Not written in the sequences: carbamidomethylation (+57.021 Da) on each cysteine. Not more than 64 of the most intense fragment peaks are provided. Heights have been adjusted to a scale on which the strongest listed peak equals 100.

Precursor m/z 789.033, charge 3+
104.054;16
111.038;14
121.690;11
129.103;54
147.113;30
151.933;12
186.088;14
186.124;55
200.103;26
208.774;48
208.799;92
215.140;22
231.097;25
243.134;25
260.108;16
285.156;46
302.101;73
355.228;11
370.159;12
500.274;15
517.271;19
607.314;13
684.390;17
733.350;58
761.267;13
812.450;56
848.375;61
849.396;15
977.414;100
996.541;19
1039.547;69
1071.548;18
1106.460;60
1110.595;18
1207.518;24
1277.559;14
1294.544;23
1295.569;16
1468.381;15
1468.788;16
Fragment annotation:
* 147.113 = y1
* 517.271 = y4
* 733.350 = y6
* 848.375 = y7
* 977.414 = y8
* 1106.460 = y9
* 1207.518 = y10
* 1294.544 = y11
* 243.134 = b2
* 500.274 = b4
* 684.390 = b6
* 812.450 = b7
* 1071.548 = b9
* 129.103 = y1-H2O
* 215.140 = a2
* 200.103 = internal AQ
* 231.097 = internal TE
* 260.108 = internal QM
* 104.054 = immonium M
Best match: IEKELAQMQSTEEDSENQQK
Posterior probability: 0.99
Competing matches: n/a
Theoretical neutral mass: 2364.0751 Da | Explained intensity: 53% | Cleavages seen: 12 of 19 | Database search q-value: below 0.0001 | Source protein: DNA repair protein RecN (BSQ49_06800, A0A3Q8CKE1) | Protein's organism: Liquorilactobacillus hordei | Measured neutral mass: 2364.077 Da | Stretches of unproven order: I1-E2, K3-E4, L5-A6, M8-Q9, S15-E16, N17-Q19

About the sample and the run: Sample details: organism: Liquorilactobacillus hordei; strain: TMW 1.1822; material: whole culture cells; treatment: none (single culture); time: 10 hour; medium: water kefir medium. Enzymatic digestion was performed using trypsin. How were the spectra acquired? On Q Exactive HF, using HCD.